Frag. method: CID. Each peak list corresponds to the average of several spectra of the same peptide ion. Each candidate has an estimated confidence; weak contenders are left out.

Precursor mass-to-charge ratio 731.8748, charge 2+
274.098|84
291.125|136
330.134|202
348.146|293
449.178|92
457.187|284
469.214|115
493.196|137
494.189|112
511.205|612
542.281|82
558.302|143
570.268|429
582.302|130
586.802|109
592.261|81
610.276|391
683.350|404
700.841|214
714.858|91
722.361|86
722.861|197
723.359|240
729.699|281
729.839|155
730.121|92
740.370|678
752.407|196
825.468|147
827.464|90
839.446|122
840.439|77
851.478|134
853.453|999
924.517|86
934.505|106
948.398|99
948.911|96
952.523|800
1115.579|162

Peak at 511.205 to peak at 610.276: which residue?
The two peaks differ by 99.071; this matches valine (V), residue mass 99.068.

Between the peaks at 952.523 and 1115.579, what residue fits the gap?
The match is tyrosine (Y): gap 163.056, residue mass 163.063.

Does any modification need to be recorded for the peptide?
No reportable modification.

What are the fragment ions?
- 291.125: y3 +TGN
- 348.146: y4 +G
- 511.205: y5 +Y
- 610.276: y6 +V
- 723.359: y7 +I
- 457.187: b4
- 570.268: b5 +I
- 683.350: b6 +L
- 740.370: b7 +G
- 853.453: b8 +I
- 952.523: b9 +V
- 1115.579: b10 +Y
- 274.098: y3-17
- 330.134: y4-18
- 493.196: y5-18
- 592.261: y6-18
- 722.361: b7-18
- 934.505: b9-18
- 542.281: a5
- 825.468: a8
- 924.517: a9
- 722.861: parent-18^2+
- 582.302: int PEEIL

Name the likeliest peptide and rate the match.
TPEEILGIVYGTGN, probability 99%